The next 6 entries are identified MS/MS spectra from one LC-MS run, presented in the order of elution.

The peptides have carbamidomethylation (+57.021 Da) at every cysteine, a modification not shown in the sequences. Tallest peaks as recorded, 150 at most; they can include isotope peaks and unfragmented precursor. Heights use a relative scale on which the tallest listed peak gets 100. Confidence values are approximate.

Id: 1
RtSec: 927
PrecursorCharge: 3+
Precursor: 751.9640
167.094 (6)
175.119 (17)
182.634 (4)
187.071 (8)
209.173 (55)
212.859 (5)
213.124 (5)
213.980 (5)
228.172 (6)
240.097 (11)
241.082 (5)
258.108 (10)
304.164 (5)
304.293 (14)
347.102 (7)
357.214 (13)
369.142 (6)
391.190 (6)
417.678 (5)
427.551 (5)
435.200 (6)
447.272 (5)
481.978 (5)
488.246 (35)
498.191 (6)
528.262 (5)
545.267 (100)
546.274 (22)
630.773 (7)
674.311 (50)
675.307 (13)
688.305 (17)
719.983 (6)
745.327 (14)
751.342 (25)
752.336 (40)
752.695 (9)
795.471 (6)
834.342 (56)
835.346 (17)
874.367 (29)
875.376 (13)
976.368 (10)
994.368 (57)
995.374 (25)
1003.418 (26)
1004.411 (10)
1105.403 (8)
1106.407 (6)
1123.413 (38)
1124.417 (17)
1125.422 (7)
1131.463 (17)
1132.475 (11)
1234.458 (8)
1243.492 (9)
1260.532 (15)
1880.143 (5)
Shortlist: {"KVEGNCGEEQECCEGPSER": 0.99}
Modifications: only the fixed ones | From protein: HEAT repeat-containing protein (TGGT1_280540, S7W9G6) | Protein positions: 1163-1181 | Residues whose order the peaks leave open: K1-V2, G4-C6
Assigned peaks: 175.12 = y1; 304.16 = y2; 391.19 = y3; 488.25 = y4; 545.27 = y5; 674.31 = y6; 834.34 = y7; 417.68 = y7 2+; 994.37 = y8; 1123.41 = y9; 228.17 = b2; 357.21 = b3; 688.31 = b6; 745.33 = b7; 874.37 = b8; 1003.42 = b9; 1131.46 = b10; 1260.53 = b11; 630.77 = b11 2+; 976.37 = y8-H2O; 1105.40 = y9-H2O; 1234.46 = y10-NH3; 1243.49 = b11-NH3; 187.07 = internal EG; 240.10 = internal EQ-H2O; 258.11 = internal EQ; 347.10 = internal CGE; 546.27 = y5 isotope; 835.35 = y7 isotope; 875.38 = b8 isotope; 995.37 = y8 isotope; 1106.41 = y9-H2O isotope; 1124.42 = y9 isotope; 1125.42 = y9 2nd isotope; 1132.48 = b10 isotope

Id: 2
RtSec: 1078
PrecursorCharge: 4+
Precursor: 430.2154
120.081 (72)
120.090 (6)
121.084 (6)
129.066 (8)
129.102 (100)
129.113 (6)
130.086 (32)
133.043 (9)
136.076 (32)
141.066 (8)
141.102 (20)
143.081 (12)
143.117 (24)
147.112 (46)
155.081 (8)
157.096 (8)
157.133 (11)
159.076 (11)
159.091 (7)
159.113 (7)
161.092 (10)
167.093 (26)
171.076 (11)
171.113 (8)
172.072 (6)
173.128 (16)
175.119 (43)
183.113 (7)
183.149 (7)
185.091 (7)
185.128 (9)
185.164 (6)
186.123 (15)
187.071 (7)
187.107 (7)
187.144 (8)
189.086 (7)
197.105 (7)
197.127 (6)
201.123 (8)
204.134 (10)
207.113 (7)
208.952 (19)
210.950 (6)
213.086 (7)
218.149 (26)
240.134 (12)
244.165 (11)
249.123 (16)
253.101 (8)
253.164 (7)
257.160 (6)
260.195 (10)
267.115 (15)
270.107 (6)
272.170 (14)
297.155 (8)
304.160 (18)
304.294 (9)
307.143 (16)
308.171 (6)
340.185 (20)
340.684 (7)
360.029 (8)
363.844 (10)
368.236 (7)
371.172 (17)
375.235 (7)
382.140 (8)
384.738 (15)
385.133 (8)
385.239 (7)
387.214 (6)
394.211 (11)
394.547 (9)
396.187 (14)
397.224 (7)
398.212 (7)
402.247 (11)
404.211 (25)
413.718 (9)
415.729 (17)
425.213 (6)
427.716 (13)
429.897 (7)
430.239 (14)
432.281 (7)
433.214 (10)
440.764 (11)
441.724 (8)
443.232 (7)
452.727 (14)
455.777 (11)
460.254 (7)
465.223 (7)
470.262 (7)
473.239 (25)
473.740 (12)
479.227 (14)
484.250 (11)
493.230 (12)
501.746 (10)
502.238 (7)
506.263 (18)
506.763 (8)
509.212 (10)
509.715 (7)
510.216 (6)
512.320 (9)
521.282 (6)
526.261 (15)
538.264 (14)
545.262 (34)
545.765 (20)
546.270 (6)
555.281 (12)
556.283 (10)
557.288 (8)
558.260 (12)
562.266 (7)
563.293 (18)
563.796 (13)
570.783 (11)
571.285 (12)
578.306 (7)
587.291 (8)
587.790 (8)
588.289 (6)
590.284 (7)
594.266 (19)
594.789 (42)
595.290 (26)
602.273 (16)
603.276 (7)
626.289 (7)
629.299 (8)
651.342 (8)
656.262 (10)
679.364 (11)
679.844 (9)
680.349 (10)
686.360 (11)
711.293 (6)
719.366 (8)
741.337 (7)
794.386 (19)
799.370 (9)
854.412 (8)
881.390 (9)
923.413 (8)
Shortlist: {"STGNGIVSHADAGGYRR": 0.99}
Modifications: none | From protein: RNA recognition motif-containing protein (TGGT1_265250, S7UGW5) | Protein positions: 168-184 | Residues whose order the peaks leave open: S1-T2, G3-N4, A12-R16
Assigned peaks: 175.12 = y1; 679.36 = y6; 340.19 = y6 2+; 794.39 = y7; 433.21 = y8 2+; 501.75 = y9 2+; 545.26 = y10 2+; 363.84 = y10 3+; 594.79 = y11 2+; 651.34 = y12 2+; 679.84 = y13 2+; 189.09 = b2; 493.23 = y9-NH3 2+; 171.08 = b2-H2O; 161.09 = a2; 129.11 = immonium R; 136.08 = immonium Y; 340.68 = y6 2+ isotope; 545.77 = y10 2+ isotope; 546.27 = y10 2+ 2nd isotope; 595.29 = y11 2+ isotope; 680.35 = y13 2+ isotope

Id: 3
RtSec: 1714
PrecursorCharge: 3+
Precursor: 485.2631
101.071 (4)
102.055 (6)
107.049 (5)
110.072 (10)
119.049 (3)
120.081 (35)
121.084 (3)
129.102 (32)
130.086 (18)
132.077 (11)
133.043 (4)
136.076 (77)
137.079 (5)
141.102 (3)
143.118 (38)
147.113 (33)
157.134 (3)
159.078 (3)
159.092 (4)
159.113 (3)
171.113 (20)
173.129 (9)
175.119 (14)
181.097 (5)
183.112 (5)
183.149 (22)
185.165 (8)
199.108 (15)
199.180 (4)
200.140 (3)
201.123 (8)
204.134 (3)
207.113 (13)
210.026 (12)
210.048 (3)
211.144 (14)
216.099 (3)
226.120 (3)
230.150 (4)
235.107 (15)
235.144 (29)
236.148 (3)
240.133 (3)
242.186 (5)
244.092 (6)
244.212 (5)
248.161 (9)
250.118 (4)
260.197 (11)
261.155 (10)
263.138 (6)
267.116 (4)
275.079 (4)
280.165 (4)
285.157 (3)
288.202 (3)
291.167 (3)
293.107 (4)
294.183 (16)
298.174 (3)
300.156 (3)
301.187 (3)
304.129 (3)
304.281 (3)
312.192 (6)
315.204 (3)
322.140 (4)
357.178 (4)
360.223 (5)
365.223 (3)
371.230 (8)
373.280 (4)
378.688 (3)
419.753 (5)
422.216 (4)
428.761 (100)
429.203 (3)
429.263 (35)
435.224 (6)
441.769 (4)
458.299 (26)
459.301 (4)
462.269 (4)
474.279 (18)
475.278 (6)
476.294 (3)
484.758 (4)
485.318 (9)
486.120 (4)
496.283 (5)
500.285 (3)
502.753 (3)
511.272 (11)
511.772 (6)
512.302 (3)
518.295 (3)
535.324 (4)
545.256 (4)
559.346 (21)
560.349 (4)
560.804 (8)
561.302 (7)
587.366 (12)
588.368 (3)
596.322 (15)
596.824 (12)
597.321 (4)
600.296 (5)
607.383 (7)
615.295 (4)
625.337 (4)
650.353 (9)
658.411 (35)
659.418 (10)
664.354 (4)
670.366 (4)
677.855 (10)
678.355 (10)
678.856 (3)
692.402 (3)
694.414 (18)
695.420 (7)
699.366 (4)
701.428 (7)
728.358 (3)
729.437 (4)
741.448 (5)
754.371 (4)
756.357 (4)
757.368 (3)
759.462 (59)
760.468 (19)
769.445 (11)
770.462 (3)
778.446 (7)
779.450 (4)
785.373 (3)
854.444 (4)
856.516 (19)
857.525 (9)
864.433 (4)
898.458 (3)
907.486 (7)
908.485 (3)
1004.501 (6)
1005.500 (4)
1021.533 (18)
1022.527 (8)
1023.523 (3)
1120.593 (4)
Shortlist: {"VYAVNEKDQLFK": 0.99}
Modifications: none | From protein: Putative GAMM1 protein (TGGT1_315250, S7UMB6) | Protein positions: 522-533 | Residues whose order the peaks leave open: none
Assigned peaks: 147.11 = y1; 294.18 = y2; 204.13 = y3 2+; 535.32 = y4; 650.35 = y5; 778.45 = y6; 907.49 = y7; 1021.53 = y8; 511.27 = y8 2+; 1120.59 = y9; 560.80 = y9 2+; 596.32 = y10 2+; 677.86 = y11 2+; 263.14 = b2; 129.10 = y1-H2O; 130.09 = y1-NH3; 518.30 = y4-NH3; 1004.50 = y8-NH3; 502.75 = y8-NH3 2+; 235.14 = a2; 285.16 = internal AVN; 357.18 = internal DQL; 101.07 = immonium Q; 102.06 = immonium E; 120.08 = immonium F; 136.08 = immonium Y; 121.08 = immonium F isotope; 137.08 = immonium Y isotope; 236.15 = a2 isotope; 511.77 = y8 2+ isotope; 561.30 = y9 2+ isotope; 596.82 = y10 2+ isotope; 597.32 = y10 2+ 2nd isotope; 678.36 = y11 2+ isotope; 678.86 = y11 2+ 2nd isotope; 779.45 = y6 isotope; 908.49 = y7 isotope; 1005.50 = y8-NH3 isotope

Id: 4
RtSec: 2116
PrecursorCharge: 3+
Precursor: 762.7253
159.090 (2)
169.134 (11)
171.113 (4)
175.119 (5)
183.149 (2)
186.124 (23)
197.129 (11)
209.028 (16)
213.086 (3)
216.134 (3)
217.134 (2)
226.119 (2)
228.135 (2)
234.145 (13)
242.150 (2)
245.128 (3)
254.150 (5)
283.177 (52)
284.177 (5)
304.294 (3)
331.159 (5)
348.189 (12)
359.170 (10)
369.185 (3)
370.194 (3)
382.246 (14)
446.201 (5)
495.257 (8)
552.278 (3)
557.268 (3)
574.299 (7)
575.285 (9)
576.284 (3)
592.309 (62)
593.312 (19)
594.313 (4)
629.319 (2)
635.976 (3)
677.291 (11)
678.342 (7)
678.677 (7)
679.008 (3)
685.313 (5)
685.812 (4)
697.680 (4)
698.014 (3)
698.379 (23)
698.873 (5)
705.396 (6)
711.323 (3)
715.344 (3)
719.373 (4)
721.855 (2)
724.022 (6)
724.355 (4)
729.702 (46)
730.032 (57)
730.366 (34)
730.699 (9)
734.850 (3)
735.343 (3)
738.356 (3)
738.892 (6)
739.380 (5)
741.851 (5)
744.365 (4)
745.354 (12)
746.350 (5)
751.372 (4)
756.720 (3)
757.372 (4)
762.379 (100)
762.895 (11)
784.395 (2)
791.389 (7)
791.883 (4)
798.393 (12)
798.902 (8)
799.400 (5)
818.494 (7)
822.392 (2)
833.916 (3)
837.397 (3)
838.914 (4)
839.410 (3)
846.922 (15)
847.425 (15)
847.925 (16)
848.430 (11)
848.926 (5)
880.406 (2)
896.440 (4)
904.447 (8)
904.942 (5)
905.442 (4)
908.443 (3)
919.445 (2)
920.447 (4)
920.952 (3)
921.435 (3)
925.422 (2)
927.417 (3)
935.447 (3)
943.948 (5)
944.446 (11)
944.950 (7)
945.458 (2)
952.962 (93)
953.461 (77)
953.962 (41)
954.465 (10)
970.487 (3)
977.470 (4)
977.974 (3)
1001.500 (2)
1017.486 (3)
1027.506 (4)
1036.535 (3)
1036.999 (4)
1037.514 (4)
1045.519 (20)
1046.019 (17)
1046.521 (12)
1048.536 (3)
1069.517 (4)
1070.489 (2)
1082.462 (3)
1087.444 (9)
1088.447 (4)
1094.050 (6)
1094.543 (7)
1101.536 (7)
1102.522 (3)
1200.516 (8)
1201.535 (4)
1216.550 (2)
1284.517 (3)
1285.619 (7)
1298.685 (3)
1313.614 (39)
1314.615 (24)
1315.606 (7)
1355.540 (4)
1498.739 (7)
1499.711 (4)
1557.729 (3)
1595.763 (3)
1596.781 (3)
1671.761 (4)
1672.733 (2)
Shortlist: {"VPGKPDSEWSRNDLLPFNSK": 0.99}
Modifications: none | From protein: L-lactate dehydrogenase (TGGT1_232350, A0A125YWC8) | Protein positions: 91-110 | Residues whose order the peaks leave open: S7-E8, W9-D13, S19-K20
Assigned peaks: 234.15 = y2; 348.19 = y3; 495.26 = y4; 592.31 = y5; 705.40 = y6; 738.89 = y12 2+; 846.92 = y14 2+; 904.45 = y15 2+; 952.96 = y16 2+; 678.34 = y17 3+; 1045.52 = y18 2+; 1094.05 = y19 2+; 729.70 = y19 3+; 197.13 = b2; 254.15 = b3; 382.25 = b4; 734.85 = b13 2+; 791.39 = b14 2+; 216.13 = y2-H2O; 331.16 = y3-NH3; 574.30 = y5-H2O; 575.29 = y5-NH3; 943.95 = y16-H2O 2+; 944.45 = y16-NH3 2+; 1037.00 = y18-NH3 2+; 169.13 = a2; 756.72 = precursor-H2O 3+; 186.12 = internal GK; 213.09 = internal PD; 217.13 = internal PF-CO; 245.13 = internal PF; 283.18 = internal PGK; 359.17 = internal PFN; 446.20 = internal PFNS; 159.09 = immonium W; 284.18 = internal PGK isotope; 576.28 = y5-NH3 isotope; 593.31 = y5 isotope; 594.31 = y5 2nd isotope; 678.68 = y17 3+ isotope; 679.01 = y17 3+ 2nd isotope; 730.03 = y19 3+ isotope; 730.37 = y19 3+ 2nd isotope; 730.70 = y19 3+ 3rd isotope; 791.88 = b14 2+ isotope; 847.43 = y14 2+ isotope; 847.93 = y14 2+ 2nd isotope; 848.43 = y14 2+ 3rd isotope; 904.94 = y15 2+ isotope; 905.44 = y15 2+ 2nd isotope; 944.95 = y16-NH3 2+ isotope; 945.46 = y16-NH3 2+ 2nd isotope; 953.46 = y16 2+ isotope; 953.96 = y16 2+ 2nd isotope; 954.47 = y16 2+ 3rd isotope; 1046.02 = y18 2+ isotope; 1046.52 = y18 2+ 2nd isotope; 1094.54 = y19 2+ isotope

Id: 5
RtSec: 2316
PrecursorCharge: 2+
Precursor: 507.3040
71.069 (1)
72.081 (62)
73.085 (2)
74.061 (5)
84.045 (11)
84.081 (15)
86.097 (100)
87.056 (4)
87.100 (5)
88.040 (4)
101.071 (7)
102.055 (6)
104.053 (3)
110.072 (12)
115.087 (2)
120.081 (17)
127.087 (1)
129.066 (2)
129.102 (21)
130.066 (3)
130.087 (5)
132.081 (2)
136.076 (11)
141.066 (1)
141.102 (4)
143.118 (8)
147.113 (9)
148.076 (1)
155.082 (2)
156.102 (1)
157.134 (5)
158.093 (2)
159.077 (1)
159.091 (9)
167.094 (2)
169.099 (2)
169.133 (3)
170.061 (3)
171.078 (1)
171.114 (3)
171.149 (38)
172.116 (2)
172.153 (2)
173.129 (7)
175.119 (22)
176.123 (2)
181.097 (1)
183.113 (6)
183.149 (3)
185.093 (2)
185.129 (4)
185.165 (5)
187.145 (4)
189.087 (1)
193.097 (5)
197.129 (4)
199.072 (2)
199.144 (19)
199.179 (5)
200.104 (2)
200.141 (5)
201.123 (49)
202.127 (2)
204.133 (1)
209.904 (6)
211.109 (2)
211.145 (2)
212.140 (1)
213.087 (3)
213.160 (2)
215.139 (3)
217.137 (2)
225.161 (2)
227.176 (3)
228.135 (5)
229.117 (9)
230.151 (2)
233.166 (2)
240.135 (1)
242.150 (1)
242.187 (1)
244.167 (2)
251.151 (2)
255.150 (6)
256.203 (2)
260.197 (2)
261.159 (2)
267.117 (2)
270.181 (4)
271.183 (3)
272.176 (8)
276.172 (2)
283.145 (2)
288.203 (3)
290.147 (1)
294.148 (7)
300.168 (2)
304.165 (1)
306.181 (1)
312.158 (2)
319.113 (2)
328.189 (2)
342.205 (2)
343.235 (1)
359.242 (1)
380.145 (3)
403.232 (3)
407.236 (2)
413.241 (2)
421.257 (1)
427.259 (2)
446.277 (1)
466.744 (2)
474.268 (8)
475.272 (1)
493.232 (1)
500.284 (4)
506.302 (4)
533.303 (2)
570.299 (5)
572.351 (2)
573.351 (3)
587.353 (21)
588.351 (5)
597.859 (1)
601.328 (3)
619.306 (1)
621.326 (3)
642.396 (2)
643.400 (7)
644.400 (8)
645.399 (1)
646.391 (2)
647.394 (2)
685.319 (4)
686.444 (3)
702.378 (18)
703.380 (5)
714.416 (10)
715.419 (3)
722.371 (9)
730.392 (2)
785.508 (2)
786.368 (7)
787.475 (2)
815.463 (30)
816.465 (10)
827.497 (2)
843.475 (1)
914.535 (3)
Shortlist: {"VVLDLAIDR": 0.99}
Modifications: none | From protein: Ribonucleoside-diphosphate reductase (TGGT1_294640, A0A125YNJ0) | Protein positions: 749-757 | Residues whose order the peaks leave open: none
Assigned peaks: 175.12 = y1; 290.15 = y2; 403.23 = y3; 474.27 = y4; 587.35 = y5; 702.38 = y6; 815.46 = y7; 914.54 = y8; 199.14 = b2; 427.26 = b4; 158.09 = y1-NH3; 171.15 = a2; 157.13 = internal LA-CO; 185.13 = internal LA; 185.17 = internal VL-CO; 201.12 = internal LD-CO; 213.16 = internal VL; 229.12 = internal LD; 328.19 = internal VLD; 342.21 = internal LDL; 413.24 = internal LDLA; 72.08 = immonium V; 86.10 = immonium L/I; 88.04 = immonium D; 73.09 = immonium V isotope; 87.10 = immonium L/I isotope; 172.15 = a2 isotope; 176.12 = y1 isotope; 202.13 = internal LD-CO isotope; 475.27 = y4 isotope; 588.35 = y5 isotope; 703.38 = y6 isotope; 816.47 = y7 isotope

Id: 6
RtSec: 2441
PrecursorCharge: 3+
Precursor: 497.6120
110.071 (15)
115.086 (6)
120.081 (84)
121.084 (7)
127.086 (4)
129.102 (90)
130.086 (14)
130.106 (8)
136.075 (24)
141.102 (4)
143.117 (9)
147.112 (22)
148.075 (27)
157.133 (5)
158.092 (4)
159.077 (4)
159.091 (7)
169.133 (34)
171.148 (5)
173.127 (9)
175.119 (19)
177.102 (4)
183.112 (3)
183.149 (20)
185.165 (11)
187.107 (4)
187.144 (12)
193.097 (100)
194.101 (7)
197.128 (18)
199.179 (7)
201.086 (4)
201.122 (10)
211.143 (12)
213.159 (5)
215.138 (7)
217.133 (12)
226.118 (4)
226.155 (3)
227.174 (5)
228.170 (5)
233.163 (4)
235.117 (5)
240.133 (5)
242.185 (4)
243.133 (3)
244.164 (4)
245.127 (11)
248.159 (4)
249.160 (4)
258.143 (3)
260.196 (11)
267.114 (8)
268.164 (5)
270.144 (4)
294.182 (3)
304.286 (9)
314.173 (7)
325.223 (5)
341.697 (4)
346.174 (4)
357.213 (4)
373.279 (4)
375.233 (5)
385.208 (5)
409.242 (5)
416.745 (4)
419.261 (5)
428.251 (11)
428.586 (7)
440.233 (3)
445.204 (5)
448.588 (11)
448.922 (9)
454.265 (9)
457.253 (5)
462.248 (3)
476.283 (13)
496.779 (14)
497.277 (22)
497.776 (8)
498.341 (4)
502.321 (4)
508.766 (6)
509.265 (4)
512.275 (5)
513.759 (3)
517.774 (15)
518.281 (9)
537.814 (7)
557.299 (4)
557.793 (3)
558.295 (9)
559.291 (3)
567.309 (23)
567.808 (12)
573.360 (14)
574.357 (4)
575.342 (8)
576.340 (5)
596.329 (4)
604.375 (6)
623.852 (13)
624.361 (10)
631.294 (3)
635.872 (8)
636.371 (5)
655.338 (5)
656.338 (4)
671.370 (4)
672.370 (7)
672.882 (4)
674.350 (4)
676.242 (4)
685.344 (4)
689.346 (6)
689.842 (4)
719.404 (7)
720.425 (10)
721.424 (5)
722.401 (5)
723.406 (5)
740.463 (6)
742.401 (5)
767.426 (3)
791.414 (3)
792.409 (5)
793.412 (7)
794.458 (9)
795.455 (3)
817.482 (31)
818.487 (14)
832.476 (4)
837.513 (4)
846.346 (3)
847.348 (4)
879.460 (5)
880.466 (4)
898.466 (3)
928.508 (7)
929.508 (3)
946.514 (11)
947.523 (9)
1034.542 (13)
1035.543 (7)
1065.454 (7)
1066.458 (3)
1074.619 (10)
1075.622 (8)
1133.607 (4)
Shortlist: {"FPLVSDLDKTISR": 0.99}
Modifications: none | From protein: Peroxiredoxin PRX3 (TGGT1_230410, S7V2Y3) | Protein positions: 184-196 | Residues whose order the peaks leave open: S5-D6, I11-S12
Assigned peaks: 175.12 = y1; 375.23 = y3; 476.28 = y4; 604.38 = y5; 719.40 = y6; 832.48 = y7; 416.75 = y7 2+; 1034.54 = y9; 517.77 = y9 2+; 1133.61 = y10; 567.31 = y10 2+; 623.85 = y11 2+; 672.37 = y12 2+; 448.59 = y12 3+; 245.13 = b2; 158.09 = y1-NH3; 294.18 = y5-NH3 2+; 508.77 = y9-H2O 2+; 558.30 = y10-H2O 2+; 217.13 = a2; 357.21 = internal LDK; 120.08 = immonium F; 121.08 = immonium F isotope; 448.92 = y12 3+ isotope; 509.27 = y9-H2O 2+ isotope; 567.81 = y10 2+ isotope; 1035.54 = y9 isotope

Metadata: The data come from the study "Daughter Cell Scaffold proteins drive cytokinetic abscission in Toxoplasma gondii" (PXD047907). Origin (species): Toxoplasma gondii GT1. Experimental condition: material: tachyzoites. The protein sample was treated with trypsin for digestion. Instrument for these spectra: Q Exactive.